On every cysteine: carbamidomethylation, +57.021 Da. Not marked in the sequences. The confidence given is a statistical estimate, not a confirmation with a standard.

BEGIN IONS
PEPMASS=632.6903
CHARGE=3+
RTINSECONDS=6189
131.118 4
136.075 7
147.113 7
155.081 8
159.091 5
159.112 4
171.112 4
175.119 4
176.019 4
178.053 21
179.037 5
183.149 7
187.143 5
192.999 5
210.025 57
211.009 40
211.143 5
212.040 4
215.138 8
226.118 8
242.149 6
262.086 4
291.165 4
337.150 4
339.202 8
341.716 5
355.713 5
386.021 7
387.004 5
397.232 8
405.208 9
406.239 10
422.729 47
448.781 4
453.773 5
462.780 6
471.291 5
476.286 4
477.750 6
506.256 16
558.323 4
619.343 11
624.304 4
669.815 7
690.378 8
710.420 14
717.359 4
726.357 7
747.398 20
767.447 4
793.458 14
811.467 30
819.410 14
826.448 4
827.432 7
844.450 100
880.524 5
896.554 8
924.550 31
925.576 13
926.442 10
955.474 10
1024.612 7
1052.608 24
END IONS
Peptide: TPLRELTLQPGALTNSGK, probability 99%
PTMs: none
Chemical formula: C82H142N24O27
Monoisotopic mass: 1895.0476 Da
Precursor error: +0.8 ppm
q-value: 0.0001
Stretches of unproven order: T1-L6, S16-G17
Identified fragments: 844.450 is y9, 422.729 is y9²⁺, 924.550 is b8, 811.467 is b7, 1052.608 is b9, 747.398 is y8, 506.256 is y5, 710.420 is b6, 793.458 is b7-H2O, 619.343 is y6, 406.239 is b7²⁺, 955.474 is y10-NH3, 405.208 is y4, 690.378 is y7, 397.232 is b7-H2O²⁺, 896.554 is a8, 226.118 is int QP, 215.138 is int LT, 339.202 is int LQP, 155.081 is int PG, 827.432 is y9-NH3, 183.149 is int PL-CO, 1024.612 is a9, 147.113 is y1, 242.149 is int LQ, 462.780 is b8²⁺, 477.750 is y10-H2O²⁺, 355.713 is b6²⁺, 211.143 is int PL, 187.143 is int LT-CO, 453.773 is b8-H2O²⁺, 171.112 is a2, 826.448 is y9-H2O, 291.165 is y3

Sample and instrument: Organisms in this study: Homo sapiens and Mus musculus. Proteins were proteolysed with trypsin. Which instrument? Q Exactive.